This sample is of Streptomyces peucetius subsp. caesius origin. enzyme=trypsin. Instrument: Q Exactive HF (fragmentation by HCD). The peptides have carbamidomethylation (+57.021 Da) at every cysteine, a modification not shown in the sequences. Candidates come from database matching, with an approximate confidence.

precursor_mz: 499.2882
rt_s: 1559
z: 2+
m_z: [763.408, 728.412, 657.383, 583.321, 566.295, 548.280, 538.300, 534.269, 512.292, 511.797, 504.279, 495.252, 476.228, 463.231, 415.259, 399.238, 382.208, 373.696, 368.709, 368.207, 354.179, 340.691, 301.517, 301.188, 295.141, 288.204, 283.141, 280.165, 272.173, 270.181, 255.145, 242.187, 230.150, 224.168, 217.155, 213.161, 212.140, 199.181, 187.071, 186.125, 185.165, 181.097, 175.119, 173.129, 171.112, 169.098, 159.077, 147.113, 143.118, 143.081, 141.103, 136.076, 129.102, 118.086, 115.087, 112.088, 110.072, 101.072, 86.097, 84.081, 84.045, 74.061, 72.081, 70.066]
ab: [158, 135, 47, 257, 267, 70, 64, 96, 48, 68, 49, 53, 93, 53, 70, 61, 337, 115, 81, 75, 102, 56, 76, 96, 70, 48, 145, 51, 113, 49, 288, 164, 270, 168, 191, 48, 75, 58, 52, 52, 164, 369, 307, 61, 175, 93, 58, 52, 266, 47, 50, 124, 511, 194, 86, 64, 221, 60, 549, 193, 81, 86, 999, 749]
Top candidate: TKAPANPTVV
Conf.: firm, 99%
Chemical formula: C44H76N12O14; Monoisotopic mass: 996.5604 Da; Share of listed intensity explained: 43%; Backbone bonds with an ion: 6 of 9; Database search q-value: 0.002
Marked peaks: [(70.066, "Imm-P"), (72.081, "Imm-V"), (74.061, "a1"), (84.081, "Imm-K-NH3"), (118.086, "y1"), (212.140, "b2-H2O"), (217.155, "y2"), (230.150, "b2"), (283.141, "internal-PAN"), (301.188, "b3"), (340.691, "b7++"), (354.179, "internal-APAN"), (382.208, "b8-H2O++"), (415.259, "y4"), (566.295, "b6-NH3"), (583.321, "b6"), (763.408, "b8-H2O")]